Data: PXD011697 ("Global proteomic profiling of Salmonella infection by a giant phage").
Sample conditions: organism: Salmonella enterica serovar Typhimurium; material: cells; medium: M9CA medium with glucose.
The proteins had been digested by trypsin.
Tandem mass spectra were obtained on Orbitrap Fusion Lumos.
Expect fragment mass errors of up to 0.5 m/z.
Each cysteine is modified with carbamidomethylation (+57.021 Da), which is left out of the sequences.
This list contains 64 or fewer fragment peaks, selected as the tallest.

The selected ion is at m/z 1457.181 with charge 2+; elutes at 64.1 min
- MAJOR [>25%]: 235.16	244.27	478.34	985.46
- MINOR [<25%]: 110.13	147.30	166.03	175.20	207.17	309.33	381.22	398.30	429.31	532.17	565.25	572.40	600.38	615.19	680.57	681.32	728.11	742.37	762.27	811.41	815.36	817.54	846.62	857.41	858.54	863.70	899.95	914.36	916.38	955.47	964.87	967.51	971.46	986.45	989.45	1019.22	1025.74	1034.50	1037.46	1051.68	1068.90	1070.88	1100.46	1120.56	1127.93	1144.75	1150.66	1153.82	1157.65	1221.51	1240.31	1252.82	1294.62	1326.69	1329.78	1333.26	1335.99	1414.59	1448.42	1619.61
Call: LTQEQMDNFRQEVHGN(deam)GLSSYPHPK
Confidence in the match: near certain
Chemical formula: C125H189N37O42S
Matched intensity: 55%
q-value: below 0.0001
Peak annotations:
147.30 y1
244.27 y2
381.22 y3
478.34 y4
815.36 y7
985.46 y9
1100.46 y10
1157.65 y11
1294.62 y12
1034.50 y18 2+
600.38 b5
846.62 b7
1619.61 b13
967.51 y9-H2O
572.40 a5
1448.42 precursor-H2O 2+
110.13 immonium H
986.45 y9 M+1